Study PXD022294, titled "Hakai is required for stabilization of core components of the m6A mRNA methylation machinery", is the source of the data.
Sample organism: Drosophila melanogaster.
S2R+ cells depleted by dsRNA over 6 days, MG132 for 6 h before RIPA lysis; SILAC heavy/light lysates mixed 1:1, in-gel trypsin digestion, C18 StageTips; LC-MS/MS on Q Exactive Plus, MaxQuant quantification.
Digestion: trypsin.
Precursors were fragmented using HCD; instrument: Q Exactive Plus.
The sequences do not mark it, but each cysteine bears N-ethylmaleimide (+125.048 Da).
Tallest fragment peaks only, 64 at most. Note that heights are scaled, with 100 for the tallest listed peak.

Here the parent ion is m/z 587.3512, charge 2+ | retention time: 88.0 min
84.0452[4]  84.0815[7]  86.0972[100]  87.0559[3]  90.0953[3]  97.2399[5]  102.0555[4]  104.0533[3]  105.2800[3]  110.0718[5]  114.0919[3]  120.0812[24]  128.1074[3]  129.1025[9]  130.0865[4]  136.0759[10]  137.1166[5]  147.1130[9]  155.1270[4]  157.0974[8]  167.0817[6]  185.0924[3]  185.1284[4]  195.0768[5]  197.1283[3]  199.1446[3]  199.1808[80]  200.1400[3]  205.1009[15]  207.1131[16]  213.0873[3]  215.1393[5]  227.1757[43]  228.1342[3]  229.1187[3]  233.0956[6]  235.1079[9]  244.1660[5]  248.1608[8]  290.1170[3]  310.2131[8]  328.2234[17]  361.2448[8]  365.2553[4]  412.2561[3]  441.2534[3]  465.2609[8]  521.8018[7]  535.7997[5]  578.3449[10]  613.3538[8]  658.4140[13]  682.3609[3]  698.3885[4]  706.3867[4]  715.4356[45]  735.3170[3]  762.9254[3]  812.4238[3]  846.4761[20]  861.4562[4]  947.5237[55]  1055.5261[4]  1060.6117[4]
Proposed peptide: LLTMGPTVITK 99%
Modified residues: none
Formula: C53H96N12O15S
Calculated mass: 1172.6839 Da
Cleavages seen: 8 of 10
Measured neutral mass: 1172.688 Da
Order not shown by the fragments: P6-V8
Identified fragments:
147.1130 → y1+
248.1608 → y2+
361.2448 → y3+
658.4140 → y6+
715.4356 → y7+
846.4761 → y8+
947.5237 → y9+
1060.6117 → y10+
227.1757 → b2+
328.2234 → b3+
129.1025 → y1-H2O+
130.0865 → y1-NH3+
465.2609 → y9-H2O++
521.8018 → y10-H2O++
310.2131 → b3-H2O+
441.2534 → b4-H2O+
199.1808 → a2+
578.3449 → parent-H2O++
197.1283 → int(LT-H2O)
205.1009 → int(TM-CO)
215.1393 → int(LT)
233.0956 → int(TM)
290.1170 → int(TMG)
84.0815 → Imm-K-NH3
86.0972 → Imm-L/I
104.0533 → Imm-M